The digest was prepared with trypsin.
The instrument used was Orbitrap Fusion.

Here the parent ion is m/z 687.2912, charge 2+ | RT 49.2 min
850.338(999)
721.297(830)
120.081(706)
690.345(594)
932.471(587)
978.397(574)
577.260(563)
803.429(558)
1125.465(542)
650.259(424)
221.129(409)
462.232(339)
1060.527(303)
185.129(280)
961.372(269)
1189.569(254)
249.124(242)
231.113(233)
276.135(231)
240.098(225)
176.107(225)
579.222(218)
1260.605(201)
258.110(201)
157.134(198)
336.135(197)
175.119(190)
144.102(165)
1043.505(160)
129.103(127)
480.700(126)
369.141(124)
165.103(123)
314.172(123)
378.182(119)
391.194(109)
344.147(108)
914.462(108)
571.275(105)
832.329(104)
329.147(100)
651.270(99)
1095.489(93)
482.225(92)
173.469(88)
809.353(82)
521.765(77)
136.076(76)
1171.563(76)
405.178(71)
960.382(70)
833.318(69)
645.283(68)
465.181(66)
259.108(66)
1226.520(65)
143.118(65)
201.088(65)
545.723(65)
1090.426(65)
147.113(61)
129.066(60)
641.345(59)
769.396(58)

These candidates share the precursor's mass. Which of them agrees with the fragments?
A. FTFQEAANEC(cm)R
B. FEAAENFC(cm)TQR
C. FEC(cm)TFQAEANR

A. How many b and y ions does each candidate match? 11 for A, 3 for B and 2 for C.

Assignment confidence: very high, 99%
Ions assigned:
m/z 175.119: y1
m/z 336.135: y2
m/z 465.181: y3
m/z 579.222: y4
m/z 650.259: y5
m/z 721.297: y6
m/z 850.338: y7
m/z 978.397: y8
m/z 1125.465: y9
m/z 1226.520: y10
m/z 249.124: b2
m/z 832.329: y7-H2O
m/z 833.318: y7-NH3
m/z 960.382: y8-H2O
m/z 961.372: y8-NH3
m/z 480.700: y8-H2O^2
m/z 231.113: b2-H2O
m/z 378.182: b3-H2O
m/z 221.129: a2
m/z 201.088: int EA
m/z 240.098: int QE-H2O
m/z 258.110: int QE
m/z 276.135: int FQ
m/z 329.147: int QEA
m/z 405.178: int FQE
m/z 120.081: imm. F